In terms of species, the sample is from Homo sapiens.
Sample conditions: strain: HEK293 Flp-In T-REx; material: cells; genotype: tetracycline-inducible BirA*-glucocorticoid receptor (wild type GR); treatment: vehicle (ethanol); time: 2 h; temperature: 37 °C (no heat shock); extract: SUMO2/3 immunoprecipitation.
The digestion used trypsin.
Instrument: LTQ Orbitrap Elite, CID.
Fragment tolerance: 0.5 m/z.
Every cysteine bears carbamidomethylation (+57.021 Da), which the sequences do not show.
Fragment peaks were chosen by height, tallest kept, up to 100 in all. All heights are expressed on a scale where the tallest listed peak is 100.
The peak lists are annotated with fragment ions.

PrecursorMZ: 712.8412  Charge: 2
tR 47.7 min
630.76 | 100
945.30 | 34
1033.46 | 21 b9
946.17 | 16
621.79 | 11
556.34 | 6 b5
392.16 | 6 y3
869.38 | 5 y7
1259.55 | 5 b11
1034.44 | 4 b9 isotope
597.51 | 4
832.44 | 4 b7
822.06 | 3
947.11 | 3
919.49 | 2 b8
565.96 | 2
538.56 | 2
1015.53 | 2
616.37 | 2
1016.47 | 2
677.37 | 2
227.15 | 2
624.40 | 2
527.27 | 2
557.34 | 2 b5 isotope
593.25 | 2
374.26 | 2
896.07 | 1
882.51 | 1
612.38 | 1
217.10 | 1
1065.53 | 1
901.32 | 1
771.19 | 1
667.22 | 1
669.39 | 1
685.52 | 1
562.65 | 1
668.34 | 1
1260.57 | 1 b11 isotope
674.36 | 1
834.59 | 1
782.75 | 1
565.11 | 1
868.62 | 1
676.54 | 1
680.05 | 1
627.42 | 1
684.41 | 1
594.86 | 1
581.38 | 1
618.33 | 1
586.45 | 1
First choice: VPYPVFESNPEF
Posterior probability: 0.99
Modifications: none | Molecular formula: C69H93N13O20 | Calculated monoisotopic mass: 1423.6660 Da | Bonds covered: 5 of 11 | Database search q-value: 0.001 | Residues whose order the peaks leave open: V1-V5, F6-E7, P10-E11